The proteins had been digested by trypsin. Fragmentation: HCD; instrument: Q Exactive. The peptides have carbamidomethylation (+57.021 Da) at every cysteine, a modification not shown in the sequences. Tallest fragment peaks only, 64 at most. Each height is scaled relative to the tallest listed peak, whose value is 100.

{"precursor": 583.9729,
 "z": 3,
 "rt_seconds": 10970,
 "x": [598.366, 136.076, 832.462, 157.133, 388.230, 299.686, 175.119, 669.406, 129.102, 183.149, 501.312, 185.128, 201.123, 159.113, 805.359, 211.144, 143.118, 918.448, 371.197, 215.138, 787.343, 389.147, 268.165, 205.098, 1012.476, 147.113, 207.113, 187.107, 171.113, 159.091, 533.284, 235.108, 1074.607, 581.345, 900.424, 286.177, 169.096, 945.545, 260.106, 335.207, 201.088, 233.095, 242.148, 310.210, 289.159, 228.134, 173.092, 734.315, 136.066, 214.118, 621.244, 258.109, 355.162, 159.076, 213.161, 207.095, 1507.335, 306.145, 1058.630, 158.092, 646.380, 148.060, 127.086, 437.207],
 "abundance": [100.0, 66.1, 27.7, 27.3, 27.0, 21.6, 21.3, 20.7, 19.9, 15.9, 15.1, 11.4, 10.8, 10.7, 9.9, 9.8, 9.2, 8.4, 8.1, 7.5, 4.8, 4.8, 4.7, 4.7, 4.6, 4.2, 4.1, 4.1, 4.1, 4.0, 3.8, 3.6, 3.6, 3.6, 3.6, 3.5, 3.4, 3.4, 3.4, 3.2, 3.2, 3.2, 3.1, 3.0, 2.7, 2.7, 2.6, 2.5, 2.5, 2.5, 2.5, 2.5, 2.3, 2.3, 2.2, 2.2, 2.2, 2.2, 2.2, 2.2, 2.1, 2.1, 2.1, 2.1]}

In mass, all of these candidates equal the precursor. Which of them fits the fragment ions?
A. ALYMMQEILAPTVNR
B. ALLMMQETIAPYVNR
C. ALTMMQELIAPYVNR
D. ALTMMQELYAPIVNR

The answer is D. Number of matched b and y ions: 4 for A, 6 for B, 10 for C and 15 for D.

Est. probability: 99%
Identified fragments: 136.076: imm Y | 157.133: a2 | 158.092: y1-NH3 | 169.096: internal AP | 175.119: y1 | 183.149: internal PI-CO | 185.128: b2 | 205.098: internal TM-CO | 207.113: internal YA-CO | 211.144: internal PI | 213.161: internal IV | 214.118: internal VN | 215.138: internal LT | 233.095: internal TM | 235.108: internal YA | 258.109: internal QE | 260.106: internal MQ | 268.165: b3-H2O | 286.177: b3 | 289.159: y2 | 299.686: y5++ | 335.207: y6++ | 371.197: y3-NH3 | 388.230: y3 | 389.147: internal MQE | 501.312: y4 | 581.345: y5-NH3 | 598.366: y5 | 669.406: y6 | 787.343: b7-H2O | 805.359: b7 | 832.462: y7 | 900.424: b8-H2O | 918.448: b8 | 945.545: y8 | 1074.607: y9